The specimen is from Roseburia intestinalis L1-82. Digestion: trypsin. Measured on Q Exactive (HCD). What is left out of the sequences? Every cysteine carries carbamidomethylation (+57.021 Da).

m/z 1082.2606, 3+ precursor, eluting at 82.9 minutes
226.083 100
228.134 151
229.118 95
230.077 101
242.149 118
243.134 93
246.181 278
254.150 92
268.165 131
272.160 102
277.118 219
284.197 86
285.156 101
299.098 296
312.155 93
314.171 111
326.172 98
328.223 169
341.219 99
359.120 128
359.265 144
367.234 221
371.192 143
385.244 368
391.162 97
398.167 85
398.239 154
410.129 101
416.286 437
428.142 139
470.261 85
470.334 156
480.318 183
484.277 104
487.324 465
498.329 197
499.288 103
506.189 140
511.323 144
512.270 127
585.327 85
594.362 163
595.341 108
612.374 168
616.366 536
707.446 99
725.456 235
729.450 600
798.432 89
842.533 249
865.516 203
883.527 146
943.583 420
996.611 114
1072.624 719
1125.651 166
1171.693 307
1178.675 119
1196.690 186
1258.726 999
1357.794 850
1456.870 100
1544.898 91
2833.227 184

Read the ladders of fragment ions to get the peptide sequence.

The neutral mass is 3243.760 Da for the 3+ precursor at m/z 1082.2606.

y series, read from the C-terminus, starting from water plus a proton (19.018):
y2 246.181: +227.163 = a gap that fits K + V (order open)
y3 359.265: +113.084 = L/I
y4 416.286: +57.021 = G
y5 487.324: +71.038 = A
y6 616.366: +129.042 = E
y7 729.450: +113.084 = L/I
y8 842.533: +113.083 = L/I
y9 943.583: +101.050 = T
y10 1072.624: +129.041 = E
y11 1171.693: +99.069 = V
y12 1258.726: +87.033 = S
y13 1357.794: +99.068 = V
y14 1456.870: +99.076 = V
From the last y ion up to MH+: 1787.90 = a gap, left open

Reading from the N-terminal end, the b series starts at a proton (1.007):
b(n) 328.223: +327.216 = a gap, left open
b(n) 385.244: +57.021 = G
b(n) 498.329: +113.085 = L/I
b(n) 612.374: +114.045 = N
b(n) 725.456: +113.082 = L/I
b(n) 883.527: +158.071 = a gap that fits A + S, or G + T (order open)
b(n) 996.611: +113.084 = L/I
b(n) 1125.651: +129.040 = E
b(n) 1196.690: +71.039 = A

Given the precursor mass, the b ion at 1196.690 and the y ion at 1456.870 break bonds that are 592.21 apart: a gap, left open

These steps get as far as {327.216}GLNL{158.071}LEA{592.21}VVSVETLLEAGL{227.163}, leaving the gaps open. I and L are not distinguished.

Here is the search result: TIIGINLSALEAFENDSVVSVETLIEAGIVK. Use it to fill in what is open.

327.216 = TII (calculated 327.216)
158.071 = SA (calculated 158.069)
592.21 = FENDS (calculated 592.213)
227.163 = VK (calculated 227.163)
Whole peptide: calculated 3243.749 Da, measured 3243.760.

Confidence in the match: 99%
Annotation:
| m/z | ion |
|---|---|
| 228.134 | int IN |
| 229.118 | int VE |
| 230.077 | int ND |
| 242.149 | int AGI |
| 243.134 | int LE |
| 246.181 | y2 |
| 254.150 | int LSA-H2O |
| 272.160 | int LSA |
| 277.118 | int FE |
| 284.197 | int IIG |
| 285.156 | int GIN |
| 314.171 | int ALE |
| 328.223 | b3 |
| 341.219 | int INL |
| 359.120 | int END |
| 359.265 | y3 |
| 367.234 | b4-H2O |
| 371.192 | int IEAG |
| 385.244 | b4 |
| 391.162 | int FEN |
| 398.239 | int IGIN |
| 416.286 | y4 |
| 470.334 | a5 |
| 480.318 | b5-H2O |
| 487.324 | y5 |
| 498.329 | b5 |
| 506.189 | int FEND |
| 594.362 | b6-H2O |
| 595.341 | b6-NH3 |
| 612.374 | b6 |
| 616.366 | y6 |
| 707.446 | b7-H2O |
| 725.456 | b7 |
| 729.450 | y7 |
| 842.533 | y8 |
| 865.516 | b9-H2O |
| 883.527 | b9 |
| 943.583 | y9 |
| 996.611 | b10 |
| 1072.624 | y10 |
| 1125.651 | b11 |
| 1171.693 | y11 |
| 1178.675 | b12-H2O |
| 1196.690 | b12 |
| 1258.726 | y12 |
| 1357.794 | y13 |
| 1456.870 | y14 |